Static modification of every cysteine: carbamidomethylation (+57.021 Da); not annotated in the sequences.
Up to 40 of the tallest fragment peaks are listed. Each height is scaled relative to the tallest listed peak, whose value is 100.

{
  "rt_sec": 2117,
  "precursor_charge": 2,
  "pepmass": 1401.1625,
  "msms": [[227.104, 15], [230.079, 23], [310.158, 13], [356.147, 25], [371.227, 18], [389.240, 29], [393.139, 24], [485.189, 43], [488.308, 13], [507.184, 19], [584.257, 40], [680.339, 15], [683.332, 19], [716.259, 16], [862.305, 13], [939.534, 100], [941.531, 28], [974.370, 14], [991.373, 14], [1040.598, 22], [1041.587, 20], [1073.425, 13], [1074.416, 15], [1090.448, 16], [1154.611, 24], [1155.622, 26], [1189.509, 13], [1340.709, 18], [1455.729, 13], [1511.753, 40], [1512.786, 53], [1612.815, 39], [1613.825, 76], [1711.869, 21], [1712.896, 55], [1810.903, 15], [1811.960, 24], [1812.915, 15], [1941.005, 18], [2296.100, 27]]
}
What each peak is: 389.240 -> y3, 488.308 -> y4, 939.534 -> y6, 1040.598 -> y7, 1154.611 -> y8, 1340.709 -> y9, 1511.753 -> y11, 1612.815 -> y12, 1711.869 -> y13, 230.079 -> b2, 393.139 -> b3, 507.184 -> b4, 862.305 -> b7, 991.373 -> b8, 1090.448 -> b9, 1189.509 -> b10, 371.227 -> y3-H2O, 716.259 -> b6-NH3, 1073.425 -> b9-NH3, 227.104 -> PE internal, 356.147 -> PEE internal, 485.189 -> PEEE internal, 584.257 -> PEEEV internal, 1155.622 -> y8 isotope, 1613.825 -> y12 isotope
Peptide call: NDYNPEEEVVTGNWNTPK[+226.0776]VELK (fairly high, 90%)
Chemical formula: C123H185N31O42S; Calculated mass: 2800.3014 Da; Precursor error: +3.2 ppm; Observed mass: 2800.310 Da; Residues the ladder does not order: N1-D2, P5-E7, G12-N13, P17-K18, E20-K22

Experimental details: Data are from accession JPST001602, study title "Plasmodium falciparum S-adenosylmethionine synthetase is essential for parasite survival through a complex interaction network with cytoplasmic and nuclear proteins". The study characterises S-adenosylmethionine synthetase (PfSAMS) of Plasmodium falciparum with a conditional knockdown and proximity-dependent biotin identification (BioID). Parasite lines expressing PfSAMS fused to GFP-BirA were biotin-labelled, and biotinylated proteins from schizonts or gametocytes were enriched on streptavidin and compared with controls to define the PfSAMS interaction network. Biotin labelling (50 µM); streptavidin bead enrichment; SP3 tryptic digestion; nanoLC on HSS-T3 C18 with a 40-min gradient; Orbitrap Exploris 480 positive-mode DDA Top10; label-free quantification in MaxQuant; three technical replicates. Experimental condition: organism: Plasmodium falciparum; strain: NF54; extract: streptavidin pull-down of biotinylated proteins; method: nanoLC-MS/MS Orbitrap Exploris 480 DDA positive mode. Protease: trypsin. Fragmented by HCD.